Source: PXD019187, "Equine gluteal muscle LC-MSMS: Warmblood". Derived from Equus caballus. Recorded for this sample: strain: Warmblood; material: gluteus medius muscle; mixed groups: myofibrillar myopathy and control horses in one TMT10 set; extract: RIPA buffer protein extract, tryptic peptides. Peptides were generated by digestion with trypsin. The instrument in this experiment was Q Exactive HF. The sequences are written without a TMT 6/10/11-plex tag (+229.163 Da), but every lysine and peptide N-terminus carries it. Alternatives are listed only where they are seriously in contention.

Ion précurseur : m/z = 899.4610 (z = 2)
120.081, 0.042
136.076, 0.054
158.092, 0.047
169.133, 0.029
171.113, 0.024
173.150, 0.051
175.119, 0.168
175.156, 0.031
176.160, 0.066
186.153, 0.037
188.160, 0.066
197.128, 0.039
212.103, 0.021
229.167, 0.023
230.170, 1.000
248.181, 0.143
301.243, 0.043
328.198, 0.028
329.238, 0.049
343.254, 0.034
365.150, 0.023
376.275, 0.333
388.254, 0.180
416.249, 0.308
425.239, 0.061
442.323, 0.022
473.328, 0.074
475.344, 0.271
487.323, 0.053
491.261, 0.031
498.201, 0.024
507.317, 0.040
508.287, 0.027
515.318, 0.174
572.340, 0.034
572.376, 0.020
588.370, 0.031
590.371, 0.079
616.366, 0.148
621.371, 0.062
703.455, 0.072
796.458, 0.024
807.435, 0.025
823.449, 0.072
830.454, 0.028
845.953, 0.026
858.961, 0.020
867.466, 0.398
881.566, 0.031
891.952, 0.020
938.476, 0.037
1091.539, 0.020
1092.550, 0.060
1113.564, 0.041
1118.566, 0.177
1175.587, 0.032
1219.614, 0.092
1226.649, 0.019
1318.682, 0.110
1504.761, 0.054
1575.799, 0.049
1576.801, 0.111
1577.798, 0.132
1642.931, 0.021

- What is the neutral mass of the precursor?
  Using (m/z − 1.00728) × 2, the mass is 1796.907 Da.

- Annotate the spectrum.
  imm(Y) at 136.076 | y1-NH3 at 158.092 | y1 at 175.119 | tag ion at 230.170 | y3-NH3 at 328.198 | a1 at 388.254 | b1 at 416.249 | a2 at 487.323 | y4-NH3 at 491.261 | y4 at 508.287 | b2 at 515.318 | a3 at 588.370 | b3 at 616.366 | y5 at 621.371 | b5-CH4SO at 796.458 | y7 at 807.435 | precursor-CH4SO(2+) at 867.466 | y8 at 938.476 | b8-CH4SO at 1113.564 | y10-CH4SO at 1118.566 | y11-CH4SO at 1219.614 | b9-CH4SO at 1226.649 | y12-CH4SO at 1318.682

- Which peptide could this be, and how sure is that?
  WVTPM(ox)MGELYGLR (very likely, 95%)

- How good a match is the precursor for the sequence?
  The calculated m/z equals 899.4651; accordingly, the error equals -4.6 ppm.

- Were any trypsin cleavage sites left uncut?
  Zero missed sites.

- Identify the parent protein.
  NADH dehydrogenase [ubiquinone] 1 alpha subcomplex subunit 13 (YJEFN3, A0A9L0SXE6), residues 116 to 128 (shared; other genes: 1).